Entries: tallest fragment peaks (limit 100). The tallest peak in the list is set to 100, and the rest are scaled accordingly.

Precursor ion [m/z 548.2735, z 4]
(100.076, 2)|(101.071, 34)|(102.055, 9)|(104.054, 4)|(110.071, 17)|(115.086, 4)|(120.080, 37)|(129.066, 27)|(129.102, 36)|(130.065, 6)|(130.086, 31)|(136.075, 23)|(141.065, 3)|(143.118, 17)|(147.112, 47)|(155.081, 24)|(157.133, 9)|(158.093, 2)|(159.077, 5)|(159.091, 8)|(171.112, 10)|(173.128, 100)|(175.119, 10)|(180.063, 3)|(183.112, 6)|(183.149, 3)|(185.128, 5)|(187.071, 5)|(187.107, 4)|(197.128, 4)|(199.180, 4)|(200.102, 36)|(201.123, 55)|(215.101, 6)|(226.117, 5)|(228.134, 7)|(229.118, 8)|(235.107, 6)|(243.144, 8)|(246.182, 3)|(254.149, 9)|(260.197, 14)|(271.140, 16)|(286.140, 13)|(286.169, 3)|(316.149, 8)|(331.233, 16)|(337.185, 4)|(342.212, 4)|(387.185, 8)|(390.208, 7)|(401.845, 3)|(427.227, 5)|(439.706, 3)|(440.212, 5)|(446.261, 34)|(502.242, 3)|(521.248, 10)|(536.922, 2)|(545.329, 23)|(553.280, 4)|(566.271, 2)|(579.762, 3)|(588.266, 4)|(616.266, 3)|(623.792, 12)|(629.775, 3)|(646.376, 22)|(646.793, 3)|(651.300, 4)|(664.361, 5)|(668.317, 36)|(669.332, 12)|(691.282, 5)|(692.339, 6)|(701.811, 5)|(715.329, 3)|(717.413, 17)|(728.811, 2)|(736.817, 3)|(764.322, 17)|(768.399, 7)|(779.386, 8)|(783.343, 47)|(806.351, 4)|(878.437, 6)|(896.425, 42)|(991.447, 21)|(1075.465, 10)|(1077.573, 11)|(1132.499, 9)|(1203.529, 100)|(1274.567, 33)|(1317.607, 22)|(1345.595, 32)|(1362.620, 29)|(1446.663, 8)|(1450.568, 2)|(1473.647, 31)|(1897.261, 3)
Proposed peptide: AGAAVGIADINPDAAQATVDAIK with a calcium ion in place of two protons (+37.947 Da) (unlocalised)
Assignment confidence: 90%
Other candidates: none found
Observed mass: 2189.065 Da
Annotation: a2 = 101.071, b2 = 129.066, y1-18 = 129.102, y1-17 = 130.086, y1 = 147.112, b3 = 200.102, internal-AVG = 228.134, a4 = 243.144, y2 = 260.197, b4 = 271.140, internal-VDA = 286.140, internal-TVD = 316.149, y3 = 331.233, internal-ATVD = 387.185, b6 = 427.227, internal-INPD = 440.212, y4 = 446.261, y5 = 545.329, y6 = 646.376, y7 = 717.413, b9 = 764.322, b11 = 991.447, b13 = 1203.529, b14 = 1274.567, a15 = 1317.607, b15 = 1345.595

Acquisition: Digested with trypsin. Note that the instrument was Q Exactive. Charge deconvolution was applied to those fragments whose charge was readable.